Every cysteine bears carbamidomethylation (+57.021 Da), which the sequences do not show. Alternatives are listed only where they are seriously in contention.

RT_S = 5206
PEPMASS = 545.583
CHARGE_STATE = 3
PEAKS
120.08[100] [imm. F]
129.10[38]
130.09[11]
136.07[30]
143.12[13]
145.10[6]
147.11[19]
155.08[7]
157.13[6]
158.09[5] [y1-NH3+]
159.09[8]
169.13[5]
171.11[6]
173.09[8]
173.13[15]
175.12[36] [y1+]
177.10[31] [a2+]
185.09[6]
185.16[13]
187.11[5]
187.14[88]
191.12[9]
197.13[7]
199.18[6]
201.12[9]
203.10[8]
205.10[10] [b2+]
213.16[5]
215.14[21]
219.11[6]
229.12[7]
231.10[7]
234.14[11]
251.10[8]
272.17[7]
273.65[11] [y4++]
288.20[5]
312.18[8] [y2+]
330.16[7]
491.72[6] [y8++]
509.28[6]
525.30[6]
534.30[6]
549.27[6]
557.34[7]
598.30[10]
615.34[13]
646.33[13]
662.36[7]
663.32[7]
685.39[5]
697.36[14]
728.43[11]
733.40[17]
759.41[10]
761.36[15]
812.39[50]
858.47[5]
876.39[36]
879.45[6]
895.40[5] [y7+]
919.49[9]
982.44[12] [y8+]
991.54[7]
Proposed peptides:
1) GFFATESSFDPHHR (good, 90%)
Explained intensity: 25%; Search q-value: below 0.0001; Taxon: Mus musculus; Order not fixed by the main ion series: G1-F2, F3-E6, S8-D10, P11-H12

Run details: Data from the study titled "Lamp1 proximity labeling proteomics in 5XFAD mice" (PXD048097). The biological material was derived from Mus musculus. Sample details: treatment: proximity labeling with Lamp1 bait. The enzyme used for digestion was trypsin. Fragmentation: HCD; instrument: Q Exactive.